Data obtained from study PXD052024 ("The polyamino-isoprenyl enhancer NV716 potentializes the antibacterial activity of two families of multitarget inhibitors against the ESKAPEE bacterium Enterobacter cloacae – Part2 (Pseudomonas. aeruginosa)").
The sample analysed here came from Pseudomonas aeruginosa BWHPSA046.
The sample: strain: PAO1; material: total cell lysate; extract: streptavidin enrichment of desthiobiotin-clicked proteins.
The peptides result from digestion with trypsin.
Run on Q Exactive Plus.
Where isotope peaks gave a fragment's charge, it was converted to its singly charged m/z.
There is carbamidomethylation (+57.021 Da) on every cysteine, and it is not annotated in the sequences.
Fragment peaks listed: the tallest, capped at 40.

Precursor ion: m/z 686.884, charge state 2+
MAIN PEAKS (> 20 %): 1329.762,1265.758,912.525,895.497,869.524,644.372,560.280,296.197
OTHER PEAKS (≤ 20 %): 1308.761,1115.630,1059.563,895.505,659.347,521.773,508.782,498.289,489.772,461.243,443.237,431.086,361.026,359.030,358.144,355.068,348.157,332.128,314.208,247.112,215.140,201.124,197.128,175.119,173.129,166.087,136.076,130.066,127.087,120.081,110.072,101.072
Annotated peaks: y1 +R = 175.119; y6 = 644.372; y8 +PK(carb) = 912.525; y9 +M(ox) = 1059.563; b2 +LT = 215.140; b3 +V = 314.208; b4 +M(ox) = 461.243; y8-17 = 895.497; y9-17(2+) = 521.773; b2-18 = 197.128; b3-18 = 296.197; b4-18 = 443.237; int TV-28 = 173.129; int TV = 201.124; int VM(ox) = 247.112; int TVM(ox) = 348.157
Leading candidate: LTVM(ox)PK(carb)SSPVVR
Chance of being right: 0.40
Other contenders: none close